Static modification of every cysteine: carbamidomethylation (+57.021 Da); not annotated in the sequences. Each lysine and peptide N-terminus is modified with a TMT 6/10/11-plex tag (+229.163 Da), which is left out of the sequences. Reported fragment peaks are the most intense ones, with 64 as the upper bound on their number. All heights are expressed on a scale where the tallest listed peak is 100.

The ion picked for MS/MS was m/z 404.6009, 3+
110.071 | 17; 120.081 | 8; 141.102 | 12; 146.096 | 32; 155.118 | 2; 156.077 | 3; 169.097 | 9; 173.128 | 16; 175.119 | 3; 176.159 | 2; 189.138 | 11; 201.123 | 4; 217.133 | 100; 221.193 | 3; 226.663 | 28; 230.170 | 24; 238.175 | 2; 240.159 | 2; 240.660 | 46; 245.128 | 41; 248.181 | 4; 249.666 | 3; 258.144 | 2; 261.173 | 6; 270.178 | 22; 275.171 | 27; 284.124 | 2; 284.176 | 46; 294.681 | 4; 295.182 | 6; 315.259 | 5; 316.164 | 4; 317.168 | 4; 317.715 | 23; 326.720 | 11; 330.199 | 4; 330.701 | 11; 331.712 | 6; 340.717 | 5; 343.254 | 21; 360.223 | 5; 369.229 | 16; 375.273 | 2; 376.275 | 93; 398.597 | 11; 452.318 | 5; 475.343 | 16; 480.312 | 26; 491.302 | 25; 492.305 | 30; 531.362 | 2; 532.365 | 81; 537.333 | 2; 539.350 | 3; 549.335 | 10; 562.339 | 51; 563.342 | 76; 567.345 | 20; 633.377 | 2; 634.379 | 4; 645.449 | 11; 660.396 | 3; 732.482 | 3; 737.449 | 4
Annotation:
376.275 → y1
475.343 → y2
238.175 → y2++
532.365 → y3
645.449 → y4
732.482 → y5
343.254 → b1
480.312 → b2
240.660 → b2++
567.345 → b3
284.176 → b3++
340.717 → b4++
737.449 → b5
369.229 → b5++
549.335 → b3-H2O
275.171 → b3-H2O++
331.712 → b4-H2O++
360.223 → b5-H2O++
315.259 → a1
452.318 → a2
539.350 → a3
398.597 → p-H2O+++
173.128 → int. SL-CO
201.123 → int. SL
258.144 → int. SLG
270.178 → int. LGV
110.071 → Imm-H
230.170 → cleaved tag
ID: LHSLGVK [99%]
Mass error: +0.4 ppm; Share of listed intensity explained: 50%; Bonds covered: 6 of 6; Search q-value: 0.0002; Organism: Oceanidesulfovibrio marinus; Measured neutral mass: 1210.781 Da; Stretches of unproven order: none

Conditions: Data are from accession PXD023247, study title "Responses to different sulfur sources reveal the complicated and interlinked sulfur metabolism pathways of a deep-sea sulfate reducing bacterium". The specimen is from Oceanidesulfovibrio marinus. The sample: run type: fraction series; strain: CS1; material: cells. The proteins underwent trypsin digestion. Precursors were fragmented using HCD; instrument: Q Exactive Plus.